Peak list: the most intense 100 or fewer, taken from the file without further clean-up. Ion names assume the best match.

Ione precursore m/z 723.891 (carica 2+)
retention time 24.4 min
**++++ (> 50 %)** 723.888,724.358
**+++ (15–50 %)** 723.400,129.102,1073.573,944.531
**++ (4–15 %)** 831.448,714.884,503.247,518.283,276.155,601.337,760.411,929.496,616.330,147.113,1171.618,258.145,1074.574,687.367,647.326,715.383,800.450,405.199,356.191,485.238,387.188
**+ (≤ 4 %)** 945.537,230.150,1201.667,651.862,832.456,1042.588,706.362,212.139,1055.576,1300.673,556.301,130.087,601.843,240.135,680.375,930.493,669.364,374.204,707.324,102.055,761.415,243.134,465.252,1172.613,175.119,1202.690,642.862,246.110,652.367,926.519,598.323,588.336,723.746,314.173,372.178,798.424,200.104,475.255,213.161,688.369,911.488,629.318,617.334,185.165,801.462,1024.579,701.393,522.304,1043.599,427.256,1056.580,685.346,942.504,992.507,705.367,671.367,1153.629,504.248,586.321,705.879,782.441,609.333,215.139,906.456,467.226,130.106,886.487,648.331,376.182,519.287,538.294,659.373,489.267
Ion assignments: 147.113 y1 +K, 276.155 y2 +E, 405.199 y3 +E, 518.283 y4 +L, 647.326 y5 +E, 760.411 y6 +L, 831.448 y7 +A, 944.531 y8 +L, 1073.573 y9 +E, 1201.667 y10 +K, 601.337 y10++, 651.862 y11++ +T, 680.375 y12++ +G, 246.110 b3 +SGT, 374.204 b4 +K, 503.247 b5 +E, 616.330 b6 +L, 687.367 b7 +A, 800.450 b8 +L, 929.496 b9 +E, 465.252 b9++, 1042.588 b10 +L, 1171.618 b11 +E, 586.321 b11++, 1300.673 b12 +E, 129.102 y1-H2O, 130.087 y1-NH3, 258.145 y2-H2O, 387.188 y3-H2O, 629.318 y5-H2O, 926.519 y8-H2O, 642.862 y11-H2O++, 671.367 y12-H2O++, 356.191 b4-H2O, 485.238 b5-H2O, 598.323 b6-H2O, 669.364 b7-H2O, 782.441 b8-H2O, 911.488 b9-H2O, 1024.579 b10-H2O, 475.255 a5, 588.336 a6, 659.373 a7, 714.884 precursor-H2O++, 723.888 precursor++, 212.139 internal TK-H2O, 215.139 internal EL-CO, 230.150 internal TK, 243.134 internal EL, 314.173 internal ELA, 372.178 internal ELE, 427.256 internal ELAL, 102.055 imm. E, 130.106 y1-H2O isotope, 504.248 b5 isotope, 519.287 y4 isotope, 601.843 y10++ isotope, 617.334 b6 isotope, 648.331 y5 isotope, 652.367 y11++ isotope, 688.369 b7 isotope, 715.383 precursor-H2O++ isotope, 761.415 y6 isotope, 832.456 y7 isotope, 930.493 b9 isotope, 945.537 y8 isotope, 1043.599 b10 isotope, 1074.574 y9 isotope, 1172.613 b11 isotope
Suggested sequence: SGTKELALELEEK 99%
Calculated monoisotopic mass: 1445.7613 Da | Intensity explained: 69% | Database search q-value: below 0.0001 | Protein: FeS assembly ATPase SufC (Celly_1514, F0R9K6) | Observed mass: 1445.767 Da

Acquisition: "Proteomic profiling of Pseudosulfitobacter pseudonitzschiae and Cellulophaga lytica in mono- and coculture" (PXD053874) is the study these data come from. Species in the dataset: Cellulophaga lytica and Pseudosulfitobacter pseudonitzschiae. Experimental condition: material: cells from agar colonies; medium: RMAR agar (1.2% agar). Proteins were digested with trypsin. Data were collected with HCD fragmentation on Orbitrap Exploris 480.